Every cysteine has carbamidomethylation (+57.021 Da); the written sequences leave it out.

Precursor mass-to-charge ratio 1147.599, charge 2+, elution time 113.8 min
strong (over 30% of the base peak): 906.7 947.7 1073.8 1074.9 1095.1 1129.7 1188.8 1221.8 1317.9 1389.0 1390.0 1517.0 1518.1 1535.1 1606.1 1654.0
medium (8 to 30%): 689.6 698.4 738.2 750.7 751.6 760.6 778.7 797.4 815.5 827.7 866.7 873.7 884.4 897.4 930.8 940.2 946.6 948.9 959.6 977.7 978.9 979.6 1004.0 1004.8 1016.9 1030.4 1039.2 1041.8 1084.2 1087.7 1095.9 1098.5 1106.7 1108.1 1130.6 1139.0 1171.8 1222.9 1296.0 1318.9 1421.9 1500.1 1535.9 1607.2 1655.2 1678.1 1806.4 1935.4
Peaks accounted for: no assignments
Proposed peptide: unknown
Precursor neutral mass: 2293.183 Da

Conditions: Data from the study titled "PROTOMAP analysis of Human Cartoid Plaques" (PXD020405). Sample organism: Homo sapiens. Experimental condition: material: carotid atherosclerotic plaque tissue; clinical group: carotid atherosclerosis; method: SDS-PAGE in-gel tryptic digest, label-free LC-MS/MS; fraction: gel band 14. The protein sample was treated with trypsin for digestion. Fragmentation method: CID. The fragment scans are low resolution (about ±0.5 m/z).